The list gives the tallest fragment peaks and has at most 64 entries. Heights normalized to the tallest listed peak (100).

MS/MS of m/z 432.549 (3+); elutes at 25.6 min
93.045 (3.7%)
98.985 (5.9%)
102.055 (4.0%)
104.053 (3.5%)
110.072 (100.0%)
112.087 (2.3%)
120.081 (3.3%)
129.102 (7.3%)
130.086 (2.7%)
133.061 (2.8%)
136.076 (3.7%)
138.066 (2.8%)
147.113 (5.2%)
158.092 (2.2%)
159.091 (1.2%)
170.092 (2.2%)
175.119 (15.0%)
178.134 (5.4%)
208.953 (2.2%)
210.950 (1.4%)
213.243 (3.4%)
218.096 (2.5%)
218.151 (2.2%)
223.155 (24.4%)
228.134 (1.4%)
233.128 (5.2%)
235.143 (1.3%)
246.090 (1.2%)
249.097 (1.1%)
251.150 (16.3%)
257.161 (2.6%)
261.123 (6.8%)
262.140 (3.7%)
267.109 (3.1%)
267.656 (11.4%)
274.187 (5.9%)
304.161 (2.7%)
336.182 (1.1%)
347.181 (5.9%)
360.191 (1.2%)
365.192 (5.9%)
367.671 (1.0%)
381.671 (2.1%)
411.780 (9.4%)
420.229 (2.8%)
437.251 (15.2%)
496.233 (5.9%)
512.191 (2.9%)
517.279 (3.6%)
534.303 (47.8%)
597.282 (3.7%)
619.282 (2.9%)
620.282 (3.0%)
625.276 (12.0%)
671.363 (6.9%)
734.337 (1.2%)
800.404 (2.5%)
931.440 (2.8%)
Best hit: HINMEHPYVR - very high, 99%
Mods: none | Calculated mass: 1294.6241 Da | Intensity explained: 81% | Cleavages seen: 8 of 9 | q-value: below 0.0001 | Organism: Dreissena polymorpha | Neutral mass: 1294.625 Da
Fragment assignments:
175.119  y1
274.187  y2
437.251  y3
534.303  y4
267.656  y4++
671.363  y5
336.182  y5++
800.404  y6
931.440  y7
251.150  b2
365.192  b3
496.233  b4
625.276  b5
381.671  b6++
158.092  y1-NH3
257.161  y2-NH3
420.229  y3-NH3
517.279  y4-NH3
347.181  b3-H2O
223.155  a2
597.282  a5
218.096  int. NM-CO
228.134  int. IN
233.128  int. PY-CO
246.090  int. NM
249.097  int. EH-H2O
261.123  int. PY
267.109  int. EH
360.191  int. PYV
512.191  int. NMEH
102.055  imm(E)
104.053  imm(M)
110.072  imm(H)
112.087  imm(R-NH3)
136.076  imm(Y)

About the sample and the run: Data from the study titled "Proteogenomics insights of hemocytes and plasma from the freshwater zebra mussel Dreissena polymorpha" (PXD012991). The sample is from Dreissena polymorpha. The digestion used trypsin. Data acquired on Q Exactive.